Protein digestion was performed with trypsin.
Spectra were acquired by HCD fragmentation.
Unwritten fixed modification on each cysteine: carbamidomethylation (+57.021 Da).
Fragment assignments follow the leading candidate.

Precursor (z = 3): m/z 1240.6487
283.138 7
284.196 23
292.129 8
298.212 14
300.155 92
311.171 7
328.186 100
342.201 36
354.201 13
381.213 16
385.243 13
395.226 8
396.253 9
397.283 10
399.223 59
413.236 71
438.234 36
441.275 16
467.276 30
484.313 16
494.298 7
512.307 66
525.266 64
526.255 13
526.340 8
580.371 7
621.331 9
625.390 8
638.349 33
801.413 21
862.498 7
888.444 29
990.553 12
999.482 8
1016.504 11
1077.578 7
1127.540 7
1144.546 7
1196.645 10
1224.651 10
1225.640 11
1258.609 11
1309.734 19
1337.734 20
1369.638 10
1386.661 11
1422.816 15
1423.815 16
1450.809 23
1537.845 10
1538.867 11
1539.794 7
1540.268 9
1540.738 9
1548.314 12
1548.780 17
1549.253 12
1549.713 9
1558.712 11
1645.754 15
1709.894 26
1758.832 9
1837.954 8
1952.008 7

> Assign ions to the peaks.
y3 (381.213), y4 (438.234), y5 (525.266), y6 (638.349), y7 (801.413), y8 (888.444), y9 (1016.504), y11 (1258.609), y12 (1386.661), y14 (1558.712), y15 (1645.754), y16 (1758.832), b3 (328.186), b4 (441.275), b5 (512.307), b6 (625.390), y9-NH3 (999.482), y10-NH3 (1127.540), y12-NH3 (1369.638), b5-H2O (494.298), a5 (484.313), int. PGQ (283.138), int. SGF (292.129), int. LAI (298.212), int. DLA (300.155), int. PVN (311.171), int. LDL (342.201), int. LDLA (413.236)

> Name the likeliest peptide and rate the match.
VLDLAIPVNRPGQLQSFLLSGN(+0.98)QNQQSYLSGFSK
Confidence in the match: probable